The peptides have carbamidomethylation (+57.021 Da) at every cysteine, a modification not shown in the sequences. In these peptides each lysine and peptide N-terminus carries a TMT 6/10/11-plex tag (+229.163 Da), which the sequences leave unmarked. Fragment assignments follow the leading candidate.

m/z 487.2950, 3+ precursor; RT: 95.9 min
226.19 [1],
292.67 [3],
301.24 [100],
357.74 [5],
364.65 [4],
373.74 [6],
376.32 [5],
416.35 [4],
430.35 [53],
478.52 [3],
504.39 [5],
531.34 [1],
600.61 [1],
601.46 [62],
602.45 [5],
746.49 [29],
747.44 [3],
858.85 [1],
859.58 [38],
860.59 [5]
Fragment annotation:
| m/z | ion |
|---|---|
| 376.32 | y1 |
| 504.39 | y2 |
| 601.46 | y3 |
| 357.74 | y4²⁺ |
| 531.34 | b3 |
| 746.49 | b5 |
| 373.74 | b5²⁺ |
| 859.58 | b6 |
| 430.35 | b6²⁺ |
| 602.45 | y3 iso1 |
| 747.44 | b5 iso1 |
| 860.59 | b6 iso1 |
Top hit: LGMSQIPQK
Est. probability: 0.99
Other possibilities: none in contention
PTMs: only the fixed ones | Monoisotopic mass: 1458.8634 Da | Share of listed intensity explained: 65% | Backbone bonds with an ion: 5 of 8 | Protein match: Utrophin (UTRN, P46939) | Position in protein: 642-650 | Species: Homo sapiens | Neutral mass: 1458.863 Da | Residues whose order the peaks leave open: L1-M3, S4-Q5

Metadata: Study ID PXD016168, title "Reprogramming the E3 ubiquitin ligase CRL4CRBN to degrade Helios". In terms of species, the sample is from Homo sapiens. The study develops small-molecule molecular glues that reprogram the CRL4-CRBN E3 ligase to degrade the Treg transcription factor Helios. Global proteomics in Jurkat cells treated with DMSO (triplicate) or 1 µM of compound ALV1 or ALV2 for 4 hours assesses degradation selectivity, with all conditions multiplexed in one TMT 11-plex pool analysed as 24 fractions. The sample: run type: fraction series; strain: Jurkat; material: cells; health: T-cell acute lymphoblastic leukemia cell line; time: 4 hours; tmt channels: vehicle (DMSO) x3, ALV1 1 µM, ALV2 1 µM; fraction: 13. The digestion used trypsin. Instrument and fragmentation method: Orbitrap Fusion Lumos, CID. MS2 resolution: low (0.5 m/z tolerance).